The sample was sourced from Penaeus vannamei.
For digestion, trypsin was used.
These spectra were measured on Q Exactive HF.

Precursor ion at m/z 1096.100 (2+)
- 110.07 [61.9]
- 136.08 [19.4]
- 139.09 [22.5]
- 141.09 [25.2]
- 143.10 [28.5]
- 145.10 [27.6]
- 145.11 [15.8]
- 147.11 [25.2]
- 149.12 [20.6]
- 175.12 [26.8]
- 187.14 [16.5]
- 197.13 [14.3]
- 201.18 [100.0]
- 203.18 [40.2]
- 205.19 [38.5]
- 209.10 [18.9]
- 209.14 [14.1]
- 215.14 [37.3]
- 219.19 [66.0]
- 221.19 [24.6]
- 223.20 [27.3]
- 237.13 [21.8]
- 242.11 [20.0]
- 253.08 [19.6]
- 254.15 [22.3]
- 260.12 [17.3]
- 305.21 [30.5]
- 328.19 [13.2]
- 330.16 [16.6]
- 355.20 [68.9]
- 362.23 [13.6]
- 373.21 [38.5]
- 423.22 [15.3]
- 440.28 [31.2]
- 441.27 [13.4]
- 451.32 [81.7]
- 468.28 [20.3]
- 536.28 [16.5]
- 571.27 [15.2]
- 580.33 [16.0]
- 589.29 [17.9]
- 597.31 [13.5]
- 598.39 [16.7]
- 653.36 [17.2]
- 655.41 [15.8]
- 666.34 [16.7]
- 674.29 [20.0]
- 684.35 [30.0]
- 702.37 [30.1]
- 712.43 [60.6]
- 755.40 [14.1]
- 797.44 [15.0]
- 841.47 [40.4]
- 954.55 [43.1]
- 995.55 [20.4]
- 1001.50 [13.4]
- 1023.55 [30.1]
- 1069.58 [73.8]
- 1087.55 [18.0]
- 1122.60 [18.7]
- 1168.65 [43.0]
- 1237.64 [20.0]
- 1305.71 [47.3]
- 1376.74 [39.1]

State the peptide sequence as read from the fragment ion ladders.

The precursor appears at m/z 1096.100 with charge 2+; its neutral mass is 2190.185 Da.

Stepping through the y ions from the C-terminus, beginning from water plus a proton (19.018):
y1 451.32: +432.30 = K(+304.21)
y2 598.39: +147.07 = F
y3 655.41: +57.02 = G
y4 712.43: +57.02 = G
y5 841.47: +129.04 = E
y6 954.55: +113.08 = L/I
y7 1069.58: +115.03 = D
y8 1168.65: +99.07 = V
y9 1305.71: +137.06 = H
y10 1376.74: +71.03 = A
MH+ minus the last y ion: 814.45 = a stretch that the mass alone does not identify

The b series goes from the N-terminus, and its starting value is a proton (1.007):
b2 215.14: +214.13 = a gap, perhaps L/I + T
b4 373.21: +158.07 = a gap, perhaps A + S, or G + T
b(n) 702.37: +329.16 = a stretch that the mass alone does not identify
b(n) 1023.55: +321.18 = a stretch that the mass alone does not identify
b(n) 1122.60: +99.05 = V
b(n) 1237.64: +115.04 = D

b 702.37 plus y 1376.74 differs from the neutral mass plus two protons by 113.09 = L/I

So far the sequence reads [214.13][158.07][329.16]LAHVDLEGGFK[+304.2054], with masses in place of the unread parts. Leu and Ile weigh the same, so both are written L.

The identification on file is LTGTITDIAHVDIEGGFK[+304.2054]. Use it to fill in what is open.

The gap of 214.13 is LT, calculated 214.132.
The gap of 158.07 is GT, calculated 158.069.
The gap of 329.16 is ITD, calculated 329.159.
Peptide mass: 2190.184 Da (calculated).

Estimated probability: 99%
Annotated peaks: 451.32 = y1 | 1069.58 = y7 | 355.20 = b4-H2O | 110.07 = Imm-H | 712.43 = y4 | 1305.71 = y9 | 954.55 = y6 | 1168.65 = y8 | 841.47 = y5 | 1376.74 = y10 | 373.21 = b4 | 215.14 = b2 | 702.37 = b7 | 1023.55 = b10 | 684.35 = b7-H2O | 254.15 = b3-H2O | 237.13 = int. HV | 995.55 = a10 | 468.28 = b5-H2O | 242.11 = int. TGT-H2O | 1237.64 = b12 | 209.10 = int. AH | 1122.60 = b11 | 260.12 = int. TGT | 653.36 = y9²⁺ | 598.39 = y2 | 330.16 = int. ITD | 187.14 = a2 | 655.41 = y3 | 797.44 = b8-H2O | 197.13 = b2-H2O | 209.14 = int. HV-CO | 328.19 = int. VDI